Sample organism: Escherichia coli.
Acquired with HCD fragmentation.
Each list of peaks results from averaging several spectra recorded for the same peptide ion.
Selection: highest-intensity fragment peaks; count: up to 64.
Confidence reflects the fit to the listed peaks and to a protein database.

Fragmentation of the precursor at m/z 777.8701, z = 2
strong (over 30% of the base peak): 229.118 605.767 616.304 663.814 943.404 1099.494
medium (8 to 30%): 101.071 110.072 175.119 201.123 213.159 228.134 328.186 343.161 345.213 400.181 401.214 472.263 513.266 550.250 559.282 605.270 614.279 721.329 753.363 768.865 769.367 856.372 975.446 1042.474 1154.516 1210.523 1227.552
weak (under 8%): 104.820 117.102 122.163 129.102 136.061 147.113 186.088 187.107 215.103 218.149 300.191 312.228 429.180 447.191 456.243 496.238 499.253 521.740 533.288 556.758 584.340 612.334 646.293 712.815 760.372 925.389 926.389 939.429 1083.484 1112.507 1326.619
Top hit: IDVQGVSCHGSAPER - 0.99
Mods: none
Chemical formula: C63H103N21O23S
Intensity explained: 87%
Bond coverage: 13 of 14
Protein: Uncharacterized protein YgeY (ygeY, P65807)
Position in protein: 192-206
Protein's organism: Escherichia coli
Identified fragments:
101.071,imm. Q
110.072,imm. H
175.119,y1
186.088,int. QG
187.107,int. VS
201.123,a2
215.103,int. DV
228.134,int. VQ
229.118,b2
300.191,a3
328.186,b3
343.161,int. DVQ
400.181,int. DVQG
401.214,y3
456.243,b4
496.238,b5-17
513.266,b5
521.740,y10^2
550.250,y11^2
559.282,y5
584.340,a6
605.270,y12-18^2
605.767,y12-17^2
612.334,b6
614.279,y12^2
616.304,y6
663.814,y13^2
712.815,y14-17^2
721.329,y14^2
753.363,y7
768.865,precursor-18^2
769.367,precursor-18^2 iso1
856.372,y8
925.389,y9-18
926.389,y9-18 iso1
939.429,b9
943.404,y9
1042.474,y10
1083.484,b11
1099.494,y11
1154.516,b12
1210.523,y12-17
1227.552,y12
1326.619,y13